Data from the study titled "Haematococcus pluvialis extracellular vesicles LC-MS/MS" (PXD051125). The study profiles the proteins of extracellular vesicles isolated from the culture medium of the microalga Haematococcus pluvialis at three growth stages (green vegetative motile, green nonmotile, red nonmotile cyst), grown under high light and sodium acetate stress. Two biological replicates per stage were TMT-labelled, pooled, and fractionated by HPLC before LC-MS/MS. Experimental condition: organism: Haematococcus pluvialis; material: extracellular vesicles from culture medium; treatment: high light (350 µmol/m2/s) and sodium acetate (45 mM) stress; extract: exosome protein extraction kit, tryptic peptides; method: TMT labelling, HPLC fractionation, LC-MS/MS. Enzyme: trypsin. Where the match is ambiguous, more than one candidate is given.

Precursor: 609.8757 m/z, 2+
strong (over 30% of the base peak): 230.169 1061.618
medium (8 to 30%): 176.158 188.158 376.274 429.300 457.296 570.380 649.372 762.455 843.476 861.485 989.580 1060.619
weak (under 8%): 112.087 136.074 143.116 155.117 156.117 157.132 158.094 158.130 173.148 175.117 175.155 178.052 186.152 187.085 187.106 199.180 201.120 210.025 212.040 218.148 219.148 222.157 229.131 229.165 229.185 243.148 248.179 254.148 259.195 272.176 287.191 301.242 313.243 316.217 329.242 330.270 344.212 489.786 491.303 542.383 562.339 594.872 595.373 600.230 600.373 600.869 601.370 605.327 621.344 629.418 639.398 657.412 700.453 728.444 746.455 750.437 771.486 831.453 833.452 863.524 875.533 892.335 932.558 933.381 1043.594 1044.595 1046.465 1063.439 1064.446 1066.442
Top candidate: (tmt)-GGILSADK(tmt), probability 99%
Mass error: -1.4 ppm | Intensity explained: 52% | Bonds covered: 7 of 7 | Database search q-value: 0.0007 | Measured neutral mass: 1217.737 Da | Residues whose order the peaks leave open: none
Matched peaks: {"y1 +K(tmt)": 376.274, "y2 +D": 491.303, "y3 +A": 562.339, "y4 +S": 649.372, "y5 +L": 762.455, "y6 +I": 875.533, "y7 +G": 932.558, "b1 +(tmt)-G": 287.191, "b2 +G": 344.212, "b3 +I": 457.296, "b4 +L": 570.380, "b5 +S": 657.412, "b6 +A": 728.444, "b7 +D": 843.476, "b5-H2O": 639.398, "a1": 259.195, "a2": 316.217, "a3": 429.300, "a4": 542.383, "a5": 629.418, "a6": 700.453, "prec-H2O++": 600.869, "tag ion": 230.169}